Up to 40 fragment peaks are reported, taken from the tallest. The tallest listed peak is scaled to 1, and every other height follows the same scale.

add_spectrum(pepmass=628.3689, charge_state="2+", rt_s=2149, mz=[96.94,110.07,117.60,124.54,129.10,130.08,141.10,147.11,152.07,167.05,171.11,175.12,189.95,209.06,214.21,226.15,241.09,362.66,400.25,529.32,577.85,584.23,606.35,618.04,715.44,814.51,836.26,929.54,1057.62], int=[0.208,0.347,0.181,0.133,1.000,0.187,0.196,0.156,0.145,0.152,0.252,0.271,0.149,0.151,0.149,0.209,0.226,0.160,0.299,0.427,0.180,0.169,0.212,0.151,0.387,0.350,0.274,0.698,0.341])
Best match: TPKDVQVILSR [99%]
Modifications: none
Formula: C55H98N16O17
Error: -5.0 ppm
Explained intensity: 37%
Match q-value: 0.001
Species: Nitrospira moscoviensis
Fragment matches:
175.12: y1
715.44: y6
814.51: y7
929.54: y8
1057.62: y9
529.32: y9++
577.85: y10++
171.11: a2

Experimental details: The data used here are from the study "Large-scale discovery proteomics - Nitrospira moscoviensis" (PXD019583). Organism of origin: Nitrospira moscoviensis. Conditions of this sample: run type: fraction series; strain: M-1; genome: NZ_CP011801.1; material: cells; medium: NOB mineral salts medium with nitrite; setting: membrane bioreactor, steady state; extract: soluble protein fraction, high pH reversed-phase fractionated; fraction: high pH fraction 4. The sample was digested using trypsin. Acquisition was done on Q Exactive.